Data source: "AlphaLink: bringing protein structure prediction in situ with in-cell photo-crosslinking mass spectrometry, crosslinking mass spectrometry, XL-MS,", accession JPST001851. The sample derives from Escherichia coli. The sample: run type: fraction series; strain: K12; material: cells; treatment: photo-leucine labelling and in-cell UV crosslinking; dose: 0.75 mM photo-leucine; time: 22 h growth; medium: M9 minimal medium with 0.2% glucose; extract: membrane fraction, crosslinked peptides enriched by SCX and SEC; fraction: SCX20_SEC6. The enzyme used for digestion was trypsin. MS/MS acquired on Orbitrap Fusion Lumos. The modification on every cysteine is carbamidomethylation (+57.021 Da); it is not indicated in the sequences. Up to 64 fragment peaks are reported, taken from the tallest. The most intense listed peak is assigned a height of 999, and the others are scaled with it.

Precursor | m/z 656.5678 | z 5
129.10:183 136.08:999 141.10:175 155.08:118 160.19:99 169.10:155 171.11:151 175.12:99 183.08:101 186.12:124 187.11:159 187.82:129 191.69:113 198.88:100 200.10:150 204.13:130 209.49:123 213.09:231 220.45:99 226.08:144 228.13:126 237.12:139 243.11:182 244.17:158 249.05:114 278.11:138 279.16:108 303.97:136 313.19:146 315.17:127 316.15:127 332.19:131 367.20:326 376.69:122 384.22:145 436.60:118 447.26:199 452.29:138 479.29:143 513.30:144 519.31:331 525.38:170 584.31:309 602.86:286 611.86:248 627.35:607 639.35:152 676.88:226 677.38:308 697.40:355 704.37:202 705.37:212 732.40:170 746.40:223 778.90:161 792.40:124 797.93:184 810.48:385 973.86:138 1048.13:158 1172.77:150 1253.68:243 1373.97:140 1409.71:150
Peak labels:
129.10: y1-H2O
136.08: immonium Y
171.11: internal-GL
186.12: y2-H2O
187.11: y2-NH3
200.10: b2
204.13: y2
228.13: internal-QV
243.11: internal-NQ
278.11: internal-YN
313.19: b3
315.17: internal-KAD
316.15: internal-VTD
367.20: b4-NH3
384.22: b4
447.26: y4
479.29: b5-H2O
519.31: y9++
584.31: y5
602.86: b12-H2O++
611.86: b12++
627.35: y11++
676.88: y12++
677.38: y12++ isotope
697.40: y6
732.40: y13-NH3++
797.93: y14++
810.48: y7
1253.68: y11
First choice: QALAILQGLKADVVTYNQVTDVQILHDKGK
Estimated probability: 90%
PTMs: none
Chemical formula: C146H244N40O45
Calculated monoisotopic mass: 3277.8034 Da
Mass error: -0.2 ppm
Matched intensity: 59%
From protein: Thiosulfate-binding protein (cysP, P16700)